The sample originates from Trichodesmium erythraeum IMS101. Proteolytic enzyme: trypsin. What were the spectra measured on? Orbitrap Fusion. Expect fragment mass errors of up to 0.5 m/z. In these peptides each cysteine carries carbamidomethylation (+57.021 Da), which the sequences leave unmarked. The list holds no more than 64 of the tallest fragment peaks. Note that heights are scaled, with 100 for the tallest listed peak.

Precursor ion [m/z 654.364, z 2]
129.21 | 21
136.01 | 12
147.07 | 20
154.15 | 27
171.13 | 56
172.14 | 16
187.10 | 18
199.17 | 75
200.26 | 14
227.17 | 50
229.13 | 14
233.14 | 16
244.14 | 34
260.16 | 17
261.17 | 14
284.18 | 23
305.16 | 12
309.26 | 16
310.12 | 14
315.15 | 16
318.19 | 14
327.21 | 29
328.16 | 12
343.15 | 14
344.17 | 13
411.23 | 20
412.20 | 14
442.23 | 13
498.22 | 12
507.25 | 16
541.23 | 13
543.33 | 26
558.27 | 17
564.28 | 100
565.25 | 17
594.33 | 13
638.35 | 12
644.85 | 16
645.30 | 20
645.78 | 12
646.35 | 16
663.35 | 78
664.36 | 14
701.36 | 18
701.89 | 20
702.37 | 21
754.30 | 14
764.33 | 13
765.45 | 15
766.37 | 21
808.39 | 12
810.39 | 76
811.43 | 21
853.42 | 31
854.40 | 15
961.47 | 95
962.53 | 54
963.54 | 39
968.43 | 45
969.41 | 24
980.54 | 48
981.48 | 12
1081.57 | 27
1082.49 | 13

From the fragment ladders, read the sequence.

The 2+ precursor at m/z 654.364 corresponds to a neutral mass of 1306.713 Da.

In the y series, reading runs from the C-terminus and begins at water plus a proton (19.018):
y1 147.07: +128.05 = K/Q
y2 310.12: +163.05 = Y
y3 411.23: +101.11 = T
y5 638.35: +227.12 = perhaps A + R, or K/Q + V, or L/I + N (order unknown)
y 766.37: +128.02 = perhaps K/Q, or A + G (order unknown)
y 853.42: +87.05 = S
y 968.43: +115.01 = D
y 1081.57: +113.14 = L/I
End of the y ladder to MH+: 226.15 = perhaps E + P, or L/I + L/I (order unknown)

So far the sequence reads <gap 226.15>LDS<gap 128.02><gap 227.12>TY(K/Q), with masses in place of the unread parts. L is written for L/I.

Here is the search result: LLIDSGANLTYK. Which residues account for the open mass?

226.15 Da is LL, whose residues add up to 226.168.
128.02 Da is GA, whose residues add up to 128.059.
227.12 Da is NL, whose residues add up to 227.127.
Its calculated mass is 1306.713 Da, and the precursor gives 1306.713.

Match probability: 99%
Peak assignments: y1 (147.07), y2 (310.12), y3 (411.23), y5 (638.35), y7 (766.37), y8 (853.42), y9 (968.43), y10 (1081.57), y10 2+ (541.23), b2 (227.17), y4-NH3 (507.25), b10-H2O (980.54), a2 (199.17), prec-H2O 2+ (645.30), imm. Y (136.01), y8 isotope (854.40), y9 isotope (969.41), y10 isotope (1082.49)